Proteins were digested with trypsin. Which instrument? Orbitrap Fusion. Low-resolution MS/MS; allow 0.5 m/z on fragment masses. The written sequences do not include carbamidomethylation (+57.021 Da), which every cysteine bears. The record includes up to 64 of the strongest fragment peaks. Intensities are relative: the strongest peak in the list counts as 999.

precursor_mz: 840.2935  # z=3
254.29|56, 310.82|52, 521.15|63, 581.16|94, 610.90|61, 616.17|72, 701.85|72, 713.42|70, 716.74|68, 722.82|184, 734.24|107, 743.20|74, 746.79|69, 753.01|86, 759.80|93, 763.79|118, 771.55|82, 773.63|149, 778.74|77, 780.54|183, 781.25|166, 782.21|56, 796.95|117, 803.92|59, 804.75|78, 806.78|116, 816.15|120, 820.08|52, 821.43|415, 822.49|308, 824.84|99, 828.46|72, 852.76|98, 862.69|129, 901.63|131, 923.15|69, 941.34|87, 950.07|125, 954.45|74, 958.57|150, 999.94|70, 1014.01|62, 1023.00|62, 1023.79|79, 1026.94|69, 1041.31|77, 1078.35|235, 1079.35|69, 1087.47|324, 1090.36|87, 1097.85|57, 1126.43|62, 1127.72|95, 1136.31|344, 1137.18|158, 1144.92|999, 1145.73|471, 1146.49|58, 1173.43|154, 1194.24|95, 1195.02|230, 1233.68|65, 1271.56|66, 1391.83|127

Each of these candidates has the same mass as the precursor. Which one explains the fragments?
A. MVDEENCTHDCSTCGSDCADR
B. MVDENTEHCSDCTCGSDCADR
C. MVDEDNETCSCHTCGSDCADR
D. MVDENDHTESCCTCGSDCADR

(A)

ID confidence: very strong
Assignments: y7 (780.54); y14++ (821.43); y15++ +C (901.63); y16++ +N (958.57); y17++ +E (1023.00); y18++ +E (1087.47); y19++ +D (1144.92); y19+++ (763.79); y20+++ +V (796.95); b11 (1391.83); b17++ (999.94); y11-NH3 (1271.56); y17-H2O++ (1014.01); y19-H2O++ (1136.31)